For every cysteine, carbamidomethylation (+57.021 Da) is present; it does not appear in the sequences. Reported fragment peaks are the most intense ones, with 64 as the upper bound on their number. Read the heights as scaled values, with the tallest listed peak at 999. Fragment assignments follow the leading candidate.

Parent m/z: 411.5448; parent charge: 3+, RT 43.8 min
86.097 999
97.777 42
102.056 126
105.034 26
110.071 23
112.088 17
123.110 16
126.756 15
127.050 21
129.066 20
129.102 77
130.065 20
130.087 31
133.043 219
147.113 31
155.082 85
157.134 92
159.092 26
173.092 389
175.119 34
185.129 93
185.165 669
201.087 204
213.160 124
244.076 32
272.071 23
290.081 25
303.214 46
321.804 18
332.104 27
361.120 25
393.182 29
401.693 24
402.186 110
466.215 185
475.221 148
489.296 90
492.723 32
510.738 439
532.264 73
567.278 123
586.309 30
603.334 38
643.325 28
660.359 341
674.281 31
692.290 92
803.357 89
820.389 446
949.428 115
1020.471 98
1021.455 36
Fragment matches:
ion	m/z
immonium L/I	86.097
a2	185.165
y6	820.389
y8++	510.738
int. AE-CO	173.092
y5	660.359
immonium C(cam)	133.043
int. AE	201.087
y7-H2O++	466.215
y7++	475.221
immonium E	102.056
b2	213.160
y9++	567.278
y7	949.428
y6-NH3++	402.186
y8	1020.471
int. IA	185.129
int. IA-CO	157.134
y3	489.296
y6-NH3	803.357
y1-H2O	129.102
y2	303.214
y4	603.334
y1	147.113
y1-NH3	130.087
y4-NH3	586.309
y5-NH3	643.325
int. CGN	332.104
immonium W	159.092
int. AEC	361.120
int. EC	290.081
int. EC-H2O	272.071
immonium R-NH3	112.088
Match: VIAECGNWRK
Match confidence: confident
Formula: C53H85N17O15S | Calculated monoisotopic mass: 1231.6132 Da | Precursor error: -0.5 ppm | Cleavages seen: 9 of 9 | Protein match: NAD(P)H-quinone oxidoreductase subunit N, chloroplastic (ndhN, Q9LVM2) | Residues: 184-193 | Protein's organism: Arabidopsis thaliana | Observed mass: 1231.613 Da | Order not shown by the fragments: none

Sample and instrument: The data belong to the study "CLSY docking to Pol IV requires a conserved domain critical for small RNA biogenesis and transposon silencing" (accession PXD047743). Sample source (organism): Arabidopsis thaliana. The sample: material: flowers, immunoprecipitated. Proteolysis: trypsin. The instrument used was Q Exactive.